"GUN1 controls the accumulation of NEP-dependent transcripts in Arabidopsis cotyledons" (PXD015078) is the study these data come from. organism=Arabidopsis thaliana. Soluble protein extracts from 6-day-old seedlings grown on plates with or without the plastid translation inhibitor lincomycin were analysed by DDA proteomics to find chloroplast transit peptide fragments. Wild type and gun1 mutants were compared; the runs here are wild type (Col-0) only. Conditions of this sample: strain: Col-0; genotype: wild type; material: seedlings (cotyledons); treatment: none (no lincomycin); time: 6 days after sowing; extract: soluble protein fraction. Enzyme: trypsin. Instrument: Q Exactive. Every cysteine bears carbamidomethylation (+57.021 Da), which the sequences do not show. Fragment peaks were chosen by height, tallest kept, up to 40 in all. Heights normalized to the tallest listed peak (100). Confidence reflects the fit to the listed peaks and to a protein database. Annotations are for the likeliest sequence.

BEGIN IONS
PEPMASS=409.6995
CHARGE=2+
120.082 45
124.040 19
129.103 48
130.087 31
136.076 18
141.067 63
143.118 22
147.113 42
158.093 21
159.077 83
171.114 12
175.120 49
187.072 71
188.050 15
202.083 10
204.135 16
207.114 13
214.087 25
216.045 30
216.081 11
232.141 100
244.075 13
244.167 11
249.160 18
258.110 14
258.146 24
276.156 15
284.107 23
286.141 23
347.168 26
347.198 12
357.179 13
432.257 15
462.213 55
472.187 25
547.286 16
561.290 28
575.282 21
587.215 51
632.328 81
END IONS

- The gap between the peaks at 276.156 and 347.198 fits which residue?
  The match is alanine (A): gap 71.042, residue mass 71.037.

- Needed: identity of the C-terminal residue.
  The residue is lysine (K).

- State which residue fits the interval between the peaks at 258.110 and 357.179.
  The match is valine (V): gap 99.069, residue mass 99.068.

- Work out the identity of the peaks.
  129.10 y1-18 | 130.09 y1-17 | 147.11 y1 | 159.08 a2 | 187.07 b2 | 258.11 b3 | 258.15 y2-18 | 276.16 y2 | 286.14 AVD internal | 347.20 y3 | 357.18 b4 | 561.29 y5 | 632.33 y6

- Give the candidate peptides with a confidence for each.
  - GEAVDAEK (prob. 0.99)